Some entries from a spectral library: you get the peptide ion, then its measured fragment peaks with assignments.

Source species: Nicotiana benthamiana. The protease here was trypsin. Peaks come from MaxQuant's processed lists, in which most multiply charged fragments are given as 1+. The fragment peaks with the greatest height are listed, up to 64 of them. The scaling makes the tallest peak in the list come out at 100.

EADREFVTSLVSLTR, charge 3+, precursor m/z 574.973
101.071 6
102.055 10 a1
110.071 15
120.081 73 immonium F
127.087 7
128.107 7
129.102 18
130.086 7
133.086 13
136.076 20
143.118 10
147.113 21
159.091 8
171.076 7 int(TS-H2O)
173.128 12 int(VT-CO)
175.087 6
175.119 26 y1
183.149 9
185.165 11 int(LV-CO)
187.108 8 int(VS)
189.087 6 int(TS)
197.129 7
199.180 28
201.123 19 int(VT)
211.144 5
213.160 7 int(LV)
217.082 9
227.175 13
233.165 6
235.108 49
249.160 6
259.140 5 y2-NH3
263.103 8
272.172 26
276.167 7 y2
320.124 6
389.250 12 y3
410.205 9
415.196 7 b7-H2O^2
476.282 100 y4
583.246 11 b5-H2O
688.434 32 y6
720.332 15 a6
730.313 26 b6-H2O
748.326 34 b6
775.466 42 y7
818.479 7
819.401 10 a7
829.384 9 b7-H2O
847.393 39 b7
851.442 7
873.495 11
876.513 28 y8
881.428 8
885.454 37
912.423 7
922.487 27
930.430 18 b8-H2O
948.443 8 b8
981.444 6
999.451 19
1017.461 46 b9-H2O
1035.464 29 b9
1148.558 16 b10
Probability: 0.99

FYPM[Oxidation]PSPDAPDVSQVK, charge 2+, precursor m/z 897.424
120.081 2 immonium F
129.102 2 y1-H2O
136.076 3 immonium Y
147.113 3 y1
148.060 1
153.102 9
176.037 1
181.097 5
185.092 1 int(PS)
217.100 3 int(PM[Oxidation]-CO)
219.097 1
226.118 6
245.095 72 int(PM[Oxidation])
246.181 2 y2
283.144 8 a2
311.139 3 b2
322.188 2
408.192 3 b3
411.169 2
429.180 8 int(PM[Oxidation]PS)
436.255 2
438.271 2
455.268 2
457.276 2
461.271 2 y4
479.260 2
480.265 4
509.306 3
555.227 2 b4
560.340 5 y5
638.353 3
641.257 3 int(PM[Oxidation]PSPD)
654.302 2
661.833 1
669.429 3
679.375 5
680.380 14
684.828 1 y13-H2O^2
712.298 2
723.331 2
724.332 7
772.419 10 y7
779.364 2
822.398 1
823.400 2
823.890 3 y15^2
824.400 4
843.456 10 y8
894.438 4
924.371 1
1055.535 34 y10
1093.513 4
1113.531 22
1132.554 2
1142.573 4 y11
1203.593 2
1221.609 3 y12-H2O
1239.620 100 y12
1386.657 8 y13
1404.710 1
1419.709 19 y14-CH4SO
1465.692 4 y14-H2O
1483.708 76 y14
1729.831 5
Probability: 0.99

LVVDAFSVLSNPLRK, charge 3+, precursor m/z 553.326
101.071 3
110.071 5
120.081 31 immonium F
128.107 7
129.102 11 y1-H2O
136.076 7
143.118 4
147.112 8 y1
171.149 4
173.128 5 int(LS-CO)
175.119 8
185.165 100 a2
187.107 4 int(SV)
199.181 4
201.124 4 int(LS)
207.113 12 int(FS-CO)
211.144 4 int(PL)
213.160 46 b2
215.102 14 int(VD)
235.108 9 int(FS)
286.139 19 int(VDA)
306.145 4 int(AFS)
334.140 6 int(DAF)
373.215 4
387.202 5
403.161 6
405.213 5 int(AFSV)
414.260 3 y7^2
421.173 3 int(DAFS)
444.257 8
454.230 4
460.253 3
502.229 10
513.350 16 y4
520.241 5
551.329 4
557.340 12
572.333 4 y10-NH3^2
577.275 4
601.297 5
627.395 13 y5
656.411 7
688.363 4
697.402 4 y6-NH3
714.425 47 y6
787.412 4
788.412 7
795.499 3
801.444 4
810.484 4 y7-NH3
821.470 6
827.508 56 y7
872.483 11
886.474 5
887.479 9
926.577 17 y8
958.524 3
1000.561 3
1013.608 53 y9
1160.676 29 y10
1231.714 28 y11
1346.742 46 y12
1445.809 92 y13
1544.879 17 y14
Probability: 0.99